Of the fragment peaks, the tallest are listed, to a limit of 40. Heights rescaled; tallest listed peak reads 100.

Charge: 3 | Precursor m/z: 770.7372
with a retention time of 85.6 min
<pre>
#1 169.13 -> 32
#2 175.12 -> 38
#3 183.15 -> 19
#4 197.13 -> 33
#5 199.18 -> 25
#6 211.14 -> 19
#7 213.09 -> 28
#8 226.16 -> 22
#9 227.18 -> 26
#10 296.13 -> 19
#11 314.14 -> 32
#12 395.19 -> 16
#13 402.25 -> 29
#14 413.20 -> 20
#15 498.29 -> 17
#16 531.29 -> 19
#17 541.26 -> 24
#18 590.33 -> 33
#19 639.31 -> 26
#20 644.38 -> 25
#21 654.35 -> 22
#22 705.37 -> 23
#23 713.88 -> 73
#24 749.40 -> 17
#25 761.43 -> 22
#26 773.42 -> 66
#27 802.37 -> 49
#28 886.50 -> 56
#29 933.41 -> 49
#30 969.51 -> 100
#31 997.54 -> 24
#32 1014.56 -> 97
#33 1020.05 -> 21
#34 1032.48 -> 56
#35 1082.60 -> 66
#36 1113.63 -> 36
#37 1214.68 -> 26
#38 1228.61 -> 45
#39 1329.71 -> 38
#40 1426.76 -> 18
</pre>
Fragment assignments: 969.51 (b8); 1082.60 (b9); 1032.48 (y8); 802.37 (y6); 933.41 (y7); 1228.61 (y10); 175.12 (y1); 590.33 (b10^2+); 639.31 (y5)
Rank 1: RLIQQNTDLPVVMYSFTER 90%
Elemental formula: C102H164N28O31S
Calculated mass: 2309.1838 Da
Intensity explained: 33%
Bonds covered: 8 of 18
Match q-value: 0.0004
Residues whose order the peaks leave open: R1-D8, S15-E18

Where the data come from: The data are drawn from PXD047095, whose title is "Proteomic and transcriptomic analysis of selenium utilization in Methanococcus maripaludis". The sample was sourced from Methanococcus maripaludis. Recorded for this sample: strain: JJ (DSM 2067); genome: CP026606; material: cells; medium: McSe medium. Digested with trypsin. Fragmentation was carried out by HCD, with Q Exactive as the instrument.